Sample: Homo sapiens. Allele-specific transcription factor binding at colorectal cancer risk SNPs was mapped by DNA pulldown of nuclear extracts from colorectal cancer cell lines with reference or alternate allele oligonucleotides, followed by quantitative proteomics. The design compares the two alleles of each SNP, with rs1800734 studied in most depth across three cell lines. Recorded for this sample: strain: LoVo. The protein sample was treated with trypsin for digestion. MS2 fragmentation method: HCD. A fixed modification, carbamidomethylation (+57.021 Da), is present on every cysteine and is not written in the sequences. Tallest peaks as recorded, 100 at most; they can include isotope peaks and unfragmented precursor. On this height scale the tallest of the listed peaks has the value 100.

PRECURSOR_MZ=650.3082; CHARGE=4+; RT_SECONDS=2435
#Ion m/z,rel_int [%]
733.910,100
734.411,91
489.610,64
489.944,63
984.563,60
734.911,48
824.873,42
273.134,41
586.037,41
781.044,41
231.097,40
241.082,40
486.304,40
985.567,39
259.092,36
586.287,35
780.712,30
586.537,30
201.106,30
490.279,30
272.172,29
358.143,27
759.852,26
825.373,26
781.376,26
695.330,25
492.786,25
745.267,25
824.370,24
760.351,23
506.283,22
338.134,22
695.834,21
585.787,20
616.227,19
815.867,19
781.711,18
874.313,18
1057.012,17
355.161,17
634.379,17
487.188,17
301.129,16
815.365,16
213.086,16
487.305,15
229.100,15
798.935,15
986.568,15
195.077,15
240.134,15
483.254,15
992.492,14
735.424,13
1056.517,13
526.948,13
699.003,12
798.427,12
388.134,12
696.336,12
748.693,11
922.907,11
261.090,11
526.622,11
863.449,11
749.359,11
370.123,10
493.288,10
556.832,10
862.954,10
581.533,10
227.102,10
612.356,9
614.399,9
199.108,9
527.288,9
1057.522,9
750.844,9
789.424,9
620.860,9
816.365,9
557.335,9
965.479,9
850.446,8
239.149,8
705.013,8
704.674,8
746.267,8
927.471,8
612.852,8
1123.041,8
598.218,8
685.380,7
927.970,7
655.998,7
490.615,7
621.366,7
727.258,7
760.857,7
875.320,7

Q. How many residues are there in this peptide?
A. 21 residues.

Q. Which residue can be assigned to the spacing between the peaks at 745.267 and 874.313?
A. A difference of 129.046 is observed; it matches glutamate (E), residue mass 129.043.

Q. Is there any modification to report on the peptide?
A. Negative.

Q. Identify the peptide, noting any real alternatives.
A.
  EEPMEEEEEPEQKPCLKPTLR, high

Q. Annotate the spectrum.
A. 733.910 [y12^2], 734.411 [y12^2 M+1], 489.610 [y12^3], 489.944 [y12^3 M+1], 984.563 [y8], 734.911 [y12^2 M+2], 586.037 [y19^4 M+1], 781.044 [y19^3 M+1], 231.097 [a2], 241.082 [b2-H2O], 486.304 [y4], 985.567 [y8 M+1], 259.092 [b2], 586.287 [y19^4 M+2], 780.712 [y19^3], 586.537 [y19^4 M+3], 201.106 [internal PM-CO], 490.279 [y12^3 M+2], 358.143 [internal EPM], 781.376 [y19^3 M+2], 492.786 [y8^2], 745.267 [b6], 338.134 [b3-H2O], 585.787 [y19^4], 616.227 [b5], 781.711 [y19^3 M+3], 874.313 [b7], 1057.012 [y17^2 M+1], 355.161 [internal PEQ], 487.188 [b4], 487.305 [y4 M+1], 229.100 [internal PM], 798.935 [y13^2 M+1], 986.568 [y8 M+2], 483.254 [internal PEQK], 1056.517 [y17^2], 798.427 [y13^2], 388.134 [internal EEE], 261.090 [internal ME], 863.449 [y14^2 M+1], 370.123 [internal EEE-H2O], 493.288 [y8^2 M+1], 556.832 [y9^2], 862.954 [y14^2], 227.102 [internal EP], 612.356 [y10-NH3^2], 614.399 [y5], 199.108 [internal PT], 1057.522 [y17^2 M+2], 789.424 [y13-H2O^2], 620.860 [y10^2], 557.335 [y9^2 M+1], 705.013 [y17^3 M+1], 704.674 [y17^3], 746.267 [b6 M+1], 927.471 [y15^2], 612.852 [y10-NH3^2 M+1], 598.218 [b5-H2O], 685.380 [y11^2], 927.970 [y15^2 M+1], 490.615 [y12^3 M+3], 621.366 [y10^2 M+1], 727.258 [b6-H2O], 875.320 [b7 M+1]